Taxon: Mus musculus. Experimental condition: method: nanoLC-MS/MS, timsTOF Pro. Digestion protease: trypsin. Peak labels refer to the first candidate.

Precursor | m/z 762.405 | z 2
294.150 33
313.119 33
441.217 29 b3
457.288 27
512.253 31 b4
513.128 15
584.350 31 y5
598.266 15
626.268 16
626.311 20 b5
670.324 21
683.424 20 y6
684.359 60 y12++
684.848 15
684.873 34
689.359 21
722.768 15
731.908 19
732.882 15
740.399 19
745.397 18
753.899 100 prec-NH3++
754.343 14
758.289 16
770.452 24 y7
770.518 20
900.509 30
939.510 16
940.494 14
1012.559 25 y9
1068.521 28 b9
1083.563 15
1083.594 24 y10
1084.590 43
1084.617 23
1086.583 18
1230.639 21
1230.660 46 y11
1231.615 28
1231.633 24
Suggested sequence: (+57.02)-VHFANQSVQPLAR
Confidence: 85%
Not ruled out: something else, probability 15%
Elemental formula: C67H106N22O19
Calculated mass: 1522.8005 Da
Intensity explained: 42%
From protein: Cilia- and flagella-associated protein 36 (Cfap36, Q8C6E0)
Species: Mus musculus
Measured neutral mass: 1522.795 Da
Order not shown by the fragments: P10-R13